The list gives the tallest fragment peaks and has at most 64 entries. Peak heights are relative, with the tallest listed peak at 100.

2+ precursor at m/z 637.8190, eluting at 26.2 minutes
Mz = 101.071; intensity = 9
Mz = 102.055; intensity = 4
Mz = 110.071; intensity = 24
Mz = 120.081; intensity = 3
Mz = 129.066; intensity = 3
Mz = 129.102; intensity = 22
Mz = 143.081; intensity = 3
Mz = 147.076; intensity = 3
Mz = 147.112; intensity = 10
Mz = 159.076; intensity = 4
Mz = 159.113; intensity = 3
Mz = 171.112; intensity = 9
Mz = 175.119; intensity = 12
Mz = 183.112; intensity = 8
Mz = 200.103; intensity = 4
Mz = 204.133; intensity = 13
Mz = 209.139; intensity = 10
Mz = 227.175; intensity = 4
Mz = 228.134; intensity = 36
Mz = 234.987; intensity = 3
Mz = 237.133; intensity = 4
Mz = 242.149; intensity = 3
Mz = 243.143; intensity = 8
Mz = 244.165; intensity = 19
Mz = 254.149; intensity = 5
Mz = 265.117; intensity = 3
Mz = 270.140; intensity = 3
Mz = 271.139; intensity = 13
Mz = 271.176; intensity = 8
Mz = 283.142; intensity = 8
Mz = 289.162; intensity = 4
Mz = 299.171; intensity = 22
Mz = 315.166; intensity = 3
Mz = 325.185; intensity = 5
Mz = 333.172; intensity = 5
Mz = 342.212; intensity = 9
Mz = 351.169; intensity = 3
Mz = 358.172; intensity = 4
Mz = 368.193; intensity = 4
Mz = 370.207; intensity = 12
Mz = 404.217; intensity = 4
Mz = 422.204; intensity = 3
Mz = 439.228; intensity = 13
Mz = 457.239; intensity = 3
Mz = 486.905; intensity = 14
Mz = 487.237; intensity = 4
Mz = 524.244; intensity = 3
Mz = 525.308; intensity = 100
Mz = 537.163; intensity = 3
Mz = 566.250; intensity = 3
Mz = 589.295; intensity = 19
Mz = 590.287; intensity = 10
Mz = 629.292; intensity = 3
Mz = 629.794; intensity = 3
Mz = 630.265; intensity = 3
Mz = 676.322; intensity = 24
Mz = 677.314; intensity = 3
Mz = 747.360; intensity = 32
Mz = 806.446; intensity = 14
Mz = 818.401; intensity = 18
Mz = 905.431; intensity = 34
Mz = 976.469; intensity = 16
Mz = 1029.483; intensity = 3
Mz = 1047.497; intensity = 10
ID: GAVAASAASGQAEGK [high]
Modifications: none
Calculated mass: 1273.6262 Da
Cleavages seen: 12 of 14
From protein: SAFB-like transcription modulator (SLTM, Q9NWH9)
Residues: 6-20
Measured neutral mass: 1273.623 Da
Residues whose order the peaks leave open: G1-A2, G10-Q11
Marked peaks:
Mz = 101.071; intensity = 9; id = a2
Mz = 102.055; intensity = 4; id = imm(E)
Mz = 110.071; intensity = 24; id = none
Mz = 120.081; intensity = 3; id = none
Mz = 129.066; intensity = 3; id = b2
Mz = 129.102; intensity = 22; id = y1-H2O
Mz = 143.081; intensity = 3; id = int(AA)
Mz = 147.076; intensity = 3; id = none
Mz = 147.112; intensity = 10; id = y1
Mz = 159.076; intensity = 4; id = int(AS)
Mz = 159.113; intensity = 3; id = none
Mz = 171.112; intensity = 9; id = int(AV)
Mz = 175.119; intensity = 12; id = none
Mz = 183.112; intensity = 8; id = none
Mz = 200.103; intensity = 4; id = int(QA)
Mz = 204.133; intensity = 13; id = y2
Mz = 209.139; intensity = 10; id = none
Mz = 227.175; intensity = 4; id = none
Mz = 228.134; intensity = 36; id = b3
Mz = 234.987; intensity = 3; id = none
Mz = 237.133; intensity = 4; id = none
Mz = 242.149; intensity = 3; id = int(AVA)
Mz = 243.143; intensity = 8; id = none
Mz = 244.165; intensity = 19; id = none
Mz = 254.149; intensity = 5; id = none
Mz = 265.117; intensity = 3; id = none
Mz = 270.140; intensity = 3; id = none
Mz = 271.139; intensity = 13; id = none
Mz = 271.176; intensity = 8; id = a4
Mz = 283.142; intensity = 8; id = none
Mz = 289.162; intensity = 4; id = none
Mz = 299.171; intensity = 22; id = b4
Mz = 315.166; intensity = 3; id = y3-H2O
Mz = 325.185; intensity = 5; id = none
Mz = 333.172; intensity = 5; id = y3
Mz = 342.212; intensity = 9; id = a5
Mz = 351.169; intensity = 3; id = none
Mz = 358.172; intensity = 4; id = none
Mz = 368.193; intensity = 4; id = none
Mz = 370.207; intensity = 12; id = b5
Mz = 404.217; intensity = 4; id = y4
Mz = 422.204; intensity = 3; id = none
Mz = 439.228; intensity = 13; id = b6-H2O
Mz = 457.239; intensity = 3; id = b6
Mz = 486.905; intensity = 14; id = none
Mz = 487.237; intensity = 4; id = none
Mz = 524.244; intensity = 3; id = none
Mz = 525.308; intensity = 100; id = none
Mz = 537.163; intensity = 3; id = none
Mz = 566.250; intensity = 3; id = none
Mz = 589.295; intensity = 19; id = y6
Mz = 590.287; intensity = 10; id = none
Mz = 629.292; intensity = 3; id = none
Mz = 629.794; intensity = 3; id = none
Mz = 630.265; intensity = 3; id = none
Mz = 676.322; intensity = 24; id = y7
Mz = 677.314; intensity = 3; id = none
Mz = 747.360; intensity = 32; id = y8
Mz = 806.446; intensity = 14; id = none
Mz = 818.401; intensity = 18; id = y9
Mz = 905.431; intensity = 34; id = y10
Mz = 976.469; intensity = 16; id = y11
Mz = 1029.483; intensity = 3; id = y12-H2O
Mz = 1047.497; intensity = 10; id = y12

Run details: Sample organism: Homo sapiens. Experimental condition: strain: K562; treatment: none (nuclear proteome); extract: nuclear extract, FASP digest; method: label-free, UPS2 spike-in. Method used for fragmentation: HCD.